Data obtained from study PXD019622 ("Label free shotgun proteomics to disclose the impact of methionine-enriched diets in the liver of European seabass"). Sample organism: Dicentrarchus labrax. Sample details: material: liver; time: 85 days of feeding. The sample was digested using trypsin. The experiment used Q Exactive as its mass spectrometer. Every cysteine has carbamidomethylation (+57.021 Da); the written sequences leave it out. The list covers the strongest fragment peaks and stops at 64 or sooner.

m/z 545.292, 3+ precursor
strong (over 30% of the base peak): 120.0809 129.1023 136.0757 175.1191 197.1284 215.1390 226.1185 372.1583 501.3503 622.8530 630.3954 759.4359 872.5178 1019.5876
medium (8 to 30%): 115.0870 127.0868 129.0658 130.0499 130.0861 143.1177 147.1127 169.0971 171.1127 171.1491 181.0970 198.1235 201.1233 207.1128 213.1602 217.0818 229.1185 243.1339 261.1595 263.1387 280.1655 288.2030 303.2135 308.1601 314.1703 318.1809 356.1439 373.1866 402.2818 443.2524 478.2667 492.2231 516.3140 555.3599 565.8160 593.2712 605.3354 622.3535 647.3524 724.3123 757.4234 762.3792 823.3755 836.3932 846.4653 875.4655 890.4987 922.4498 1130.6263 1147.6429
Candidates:
1. EIM(+15.99)PQFLEEVVKR - 0.99
Calculated monoisotopic mass: 1632.8545 Da; Explained intensity: 53%; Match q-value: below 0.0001; Protein's organism: Dicentrarchus labrax
Peak assignments:
y8: 1019.59
internal-PQ: 226.12
a2: 215.14
imm(F): 120.08
y6: 759.44
y1: 175.12
y7: 872.52
b3-H2O: 372.16
y10++: 622.85
y5: 630.40
y4: 501.35
internal-PQF: 373.19
internal-PQ-CO: 198.12
internal-EV-CO: 201.12
b2: 243.13
y3: 402.28
y9-NH3++: 565.82
y2: 303.21
y9: 1147.64
internal-EV: 229.12
y9-NH3: 1130.63
internal-FL: 261.16